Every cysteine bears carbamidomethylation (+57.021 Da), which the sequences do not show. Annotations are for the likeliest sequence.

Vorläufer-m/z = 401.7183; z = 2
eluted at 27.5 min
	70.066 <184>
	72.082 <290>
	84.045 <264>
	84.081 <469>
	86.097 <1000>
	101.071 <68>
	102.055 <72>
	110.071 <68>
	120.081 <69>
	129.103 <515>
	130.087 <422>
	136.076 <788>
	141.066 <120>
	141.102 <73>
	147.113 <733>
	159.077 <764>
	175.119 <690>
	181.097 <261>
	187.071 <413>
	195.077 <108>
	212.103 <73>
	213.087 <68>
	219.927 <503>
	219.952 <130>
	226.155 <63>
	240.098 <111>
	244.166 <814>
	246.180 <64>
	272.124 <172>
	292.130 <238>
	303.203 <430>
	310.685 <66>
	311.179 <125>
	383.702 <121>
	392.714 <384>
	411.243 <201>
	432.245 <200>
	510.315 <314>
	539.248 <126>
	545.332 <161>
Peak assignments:
* 147.113 = y1 +K
* 246.180 = y2 +V
* 303.203 = y3 +G
* 432.245 = y4 +E
* 545.332 = y5 +L
* 129.103 = y1-H2O
* 130.087 = y1-NH3
* 240.098 = b2-H2O
* 539.248 = b5-H2O
* 101.071 = a1
* 392.714 = prec-H2O^2
* 72.082 = Imm-V
* 84.045 = Imm-E-H2O
* 84.081 = Imm-K-NH3
* 86.097 = Imm-L/I
* 102.055 = Imm-E
Suggested sequence: QELEGVK, almost certain
Intensity explained: 45% | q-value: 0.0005 | Source protein: Uncharacterized protein, isoform A (CG5134, E1JGK8) | Taxon: Drosophila melanogaster | Neutral mass: 801.422 Da

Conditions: Sampled organism(s): Drosophila melanogaster. Recorded for this sample: material: flight muscle. Enzyme: trypsin. Setup: Q Exactive HF, HCD.